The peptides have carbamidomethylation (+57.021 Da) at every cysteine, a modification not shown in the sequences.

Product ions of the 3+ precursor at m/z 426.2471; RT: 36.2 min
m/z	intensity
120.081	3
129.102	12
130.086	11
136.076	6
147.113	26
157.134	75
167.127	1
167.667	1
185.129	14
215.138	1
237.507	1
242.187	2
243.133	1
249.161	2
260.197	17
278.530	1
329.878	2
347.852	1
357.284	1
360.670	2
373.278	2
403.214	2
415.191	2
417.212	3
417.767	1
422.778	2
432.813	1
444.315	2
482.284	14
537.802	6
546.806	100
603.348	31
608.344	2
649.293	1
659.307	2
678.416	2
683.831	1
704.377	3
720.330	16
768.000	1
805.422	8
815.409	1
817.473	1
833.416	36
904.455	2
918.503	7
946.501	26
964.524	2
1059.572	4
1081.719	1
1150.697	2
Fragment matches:
147.113	y1 +K
260.197	y2 +L
373.278	y3 +L
444.315	y4 +A
678.416	y6 +YA
417.767	y7++ +R
482.284	y8++ +E
546.806	y9++ +E
603.348	y10++ +I
185.129	b2 +AI
833.416	b7
417.212	b7++
904.455	b8 +A
129.102	y1-H2O
130.086	y1-NH3
242.187	y2-H2O
537.802	y9-H2O++
815.409	b7-H2O
157.134	a2
805.422	a7
215.138	int IE-CO
243.133	int IE
415.191	int EER
136.076	imm. Y
ID: AIEERYAALLK
P(correct): 99%
Modified residues: none | Elemental formula: C58H97N15O17 | Share of listed intensity explained: 81% | Cleavages seen: 9 of 10 | Protein match: Spectrin alpha chain, erythrocytic 1 (SPTA1, P02549) | Residues: 2005-2015

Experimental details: This one is from Homo sapiens. The enzyme used for digestion was trypsin. The fragmentation method was HCD.